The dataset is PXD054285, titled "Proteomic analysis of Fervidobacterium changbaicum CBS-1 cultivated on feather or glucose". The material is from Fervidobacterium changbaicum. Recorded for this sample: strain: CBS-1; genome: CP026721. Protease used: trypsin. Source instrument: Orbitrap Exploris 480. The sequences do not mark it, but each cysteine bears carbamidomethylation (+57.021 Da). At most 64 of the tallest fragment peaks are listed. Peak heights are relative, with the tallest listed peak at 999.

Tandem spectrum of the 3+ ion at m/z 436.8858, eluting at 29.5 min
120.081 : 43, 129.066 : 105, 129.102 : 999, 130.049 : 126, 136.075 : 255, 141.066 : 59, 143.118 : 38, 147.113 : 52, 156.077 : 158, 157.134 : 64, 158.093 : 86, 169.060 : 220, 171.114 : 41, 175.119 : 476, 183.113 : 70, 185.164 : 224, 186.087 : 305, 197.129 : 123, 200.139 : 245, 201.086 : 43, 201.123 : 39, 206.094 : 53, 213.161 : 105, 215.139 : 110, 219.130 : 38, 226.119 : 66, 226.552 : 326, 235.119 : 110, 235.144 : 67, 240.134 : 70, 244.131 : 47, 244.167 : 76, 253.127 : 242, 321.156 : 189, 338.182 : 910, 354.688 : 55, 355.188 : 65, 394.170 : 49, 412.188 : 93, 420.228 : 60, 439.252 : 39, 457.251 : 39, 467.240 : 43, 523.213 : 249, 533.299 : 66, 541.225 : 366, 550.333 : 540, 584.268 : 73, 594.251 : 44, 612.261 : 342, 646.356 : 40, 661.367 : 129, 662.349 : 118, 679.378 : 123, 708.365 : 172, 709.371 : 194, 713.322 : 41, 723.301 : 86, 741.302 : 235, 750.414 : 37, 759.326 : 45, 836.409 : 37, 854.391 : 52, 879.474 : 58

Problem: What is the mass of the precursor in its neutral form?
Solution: 1307.636 Da, the result of (m/z minus 1.00728) times 3.

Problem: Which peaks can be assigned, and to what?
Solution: [(175.119, "y1"), (338.182, "y2"), (219.130, "y3++"), (550.333, "y4"), (679.378, "y5"), (750.414, "y6"), (759.326, "b7"), (158.093, "y1-NH3"), (321.156, "y2-NH3"), (420.228, "y3-NH3"), (661.367, "y5-H2O"), (662.349, "y5-NH3"), (169.060, "b2-H2O"), (412.188, "b4-H2O"), (541.225, "b5-H2O"), (612.261, "b6-H2O"), (741.302, "b7-H2O"), (854.391, "b8-H2O"), (185.164, "int(LV-CO)"), (201.086, "int(EA)"), (213.161, "int(LV)"), (244.131, "int(DK)"), (136.075, "Y immonium")]

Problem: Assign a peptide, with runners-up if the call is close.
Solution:
1. EGDKEAELVYR 0.99

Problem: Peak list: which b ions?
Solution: b7.

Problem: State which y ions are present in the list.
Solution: y1, y2, y3, y4, y5 and y6.

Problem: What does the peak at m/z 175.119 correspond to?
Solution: Peak m/z 175.119 -> y1: the last residue (R), charge 1+.